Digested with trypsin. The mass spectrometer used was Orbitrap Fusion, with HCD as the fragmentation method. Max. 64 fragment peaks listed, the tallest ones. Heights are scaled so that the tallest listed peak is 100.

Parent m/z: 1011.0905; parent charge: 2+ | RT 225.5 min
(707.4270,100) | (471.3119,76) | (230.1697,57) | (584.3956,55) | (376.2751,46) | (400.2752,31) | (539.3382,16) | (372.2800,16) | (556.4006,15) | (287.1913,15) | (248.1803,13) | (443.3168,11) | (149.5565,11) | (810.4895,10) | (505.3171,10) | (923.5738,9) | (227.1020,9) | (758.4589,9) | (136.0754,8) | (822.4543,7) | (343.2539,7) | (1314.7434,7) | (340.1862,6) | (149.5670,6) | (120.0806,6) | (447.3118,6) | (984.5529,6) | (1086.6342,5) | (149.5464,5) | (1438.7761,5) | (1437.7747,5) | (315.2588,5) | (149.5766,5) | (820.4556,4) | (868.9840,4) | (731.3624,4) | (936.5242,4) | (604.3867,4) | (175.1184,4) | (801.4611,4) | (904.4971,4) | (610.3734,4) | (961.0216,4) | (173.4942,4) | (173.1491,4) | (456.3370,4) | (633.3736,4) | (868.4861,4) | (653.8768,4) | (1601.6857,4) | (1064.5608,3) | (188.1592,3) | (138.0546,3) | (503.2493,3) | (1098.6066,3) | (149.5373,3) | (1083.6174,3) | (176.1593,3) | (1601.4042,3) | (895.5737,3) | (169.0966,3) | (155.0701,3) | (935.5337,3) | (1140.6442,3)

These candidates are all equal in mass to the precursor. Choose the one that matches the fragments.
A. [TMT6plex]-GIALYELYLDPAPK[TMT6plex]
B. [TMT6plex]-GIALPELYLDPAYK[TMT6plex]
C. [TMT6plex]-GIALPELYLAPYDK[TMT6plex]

Answer: B, [TMT6plex]-GIALPELYLDPAYK[TMT6plex]. Matches among the b and y ions: 6 for A, 16 for B and 12 for C.

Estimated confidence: very strong
Peak assignments: y4 at 707.4270, b3 at 471.3119, tag ion at 230.1697, b4 at 584.3956, y1 at 376.2751, b2 at 400.2752, y2 at 539.3382, a2 at 372.2800, a4 at 556.4006, b1 at 287.1913, a3 at 443.3168, b6 at 810.4895, b7 at 923.5738, internal PE at 227.1020, Y immonium at 136.0754, y5 at 822.4543, b10 at 1314.7434, internal LPE at 340.1862, b8 at 1086.6342, y10 iso1 at 1438.7761, y10 at 1437.7747, internal PELYLD at 731.3624, y3 at 610.3734, internal PELY at 503.2493, y7 at 1098.6066, a7 at 895.5737, internal PA at 169.0966, y6 at 935.5337